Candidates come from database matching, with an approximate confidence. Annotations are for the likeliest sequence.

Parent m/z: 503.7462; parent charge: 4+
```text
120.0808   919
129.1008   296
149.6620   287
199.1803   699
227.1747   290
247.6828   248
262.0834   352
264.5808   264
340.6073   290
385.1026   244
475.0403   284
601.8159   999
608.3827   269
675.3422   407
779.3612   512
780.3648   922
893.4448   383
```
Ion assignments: {"601.8159": "y10++", "675.3422": "y11++", "262.0834": "b2", "129.1008": "y1-H2O", "120.0808": "imm(F)"}
First choice: NM(+15.99)SVNTFDEVTKKEPEK
Confidence: low, 60%
Neutral mass: 2010.956 Da

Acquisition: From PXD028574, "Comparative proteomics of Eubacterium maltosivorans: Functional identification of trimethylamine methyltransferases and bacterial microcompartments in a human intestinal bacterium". Material from Eubacterium maltosivorans was analysed. Experimental condition: material: cells; medium: basal medium with 2.5 g/L peptone and 2.5 g/L yeast extract; time: late exponential phase. Protease: trypsin. Recorded with HCD fragmentation (instrument: Orbitrap Exploris 480).